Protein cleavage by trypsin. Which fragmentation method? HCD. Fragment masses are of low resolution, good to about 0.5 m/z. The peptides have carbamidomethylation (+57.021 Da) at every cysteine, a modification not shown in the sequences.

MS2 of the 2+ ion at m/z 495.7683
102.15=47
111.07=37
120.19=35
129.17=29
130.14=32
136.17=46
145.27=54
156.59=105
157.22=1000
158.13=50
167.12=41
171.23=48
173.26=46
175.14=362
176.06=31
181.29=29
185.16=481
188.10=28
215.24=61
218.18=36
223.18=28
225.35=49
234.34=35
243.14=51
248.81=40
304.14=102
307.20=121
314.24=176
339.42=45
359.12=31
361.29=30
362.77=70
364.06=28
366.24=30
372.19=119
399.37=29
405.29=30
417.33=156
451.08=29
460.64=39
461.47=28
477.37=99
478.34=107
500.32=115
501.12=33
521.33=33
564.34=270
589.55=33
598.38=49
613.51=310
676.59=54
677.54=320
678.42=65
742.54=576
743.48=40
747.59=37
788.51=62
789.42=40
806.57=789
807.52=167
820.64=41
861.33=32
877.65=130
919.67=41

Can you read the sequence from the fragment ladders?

The uncharged mass of the precursor at m/z 495.7683 (2+) is 989.522 Da.

y series, C-terminal residue first, counted from water plus a proton (19.018):
y1 175.14: +156.12 = R
y2 304.14: +129.00 = E
y3 417.33: +113.19 = L/I
y4 564.34: +147.01 = a mass that would fit F, or M(+15.99)
y5 677.54: +113.20 = L/I
y6 806.57: +129.03 = E
y7 919.67: +113.10 = L/I
The gap from the last y ion to the whole peptide (MH+) is 70.86, which corresponds to A

The b series is read from the N-terminus and starts from a proton (1.007):
b2 185.16: +184.15 = a gap that could be A + L/I, or P + S
b3 314.24: +129.08 = E

Combined: ALEL{147.01}LER. These steps give only the mass of each gap. Any L could be I.

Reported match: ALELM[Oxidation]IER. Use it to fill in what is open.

Gap 147.01 -> M[Oxidation] (147.035)
Whole peptide: calculated 989.522 Da, measured 989.522.

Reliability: 99%
Fragment matches: 157.22 -> a2, 167.12 -> b2-H2O, 175.14 -> y1, 185.16 -> b2, 304.14 -> y2, 314.24 -> b3, 417.33 -> y3, 564.34 -> y4, 677.54 -> y5, 678.42 -> y5 isotope, 806.57 -> y6, 807.52 -> y6 isotope, 919.67 -> y7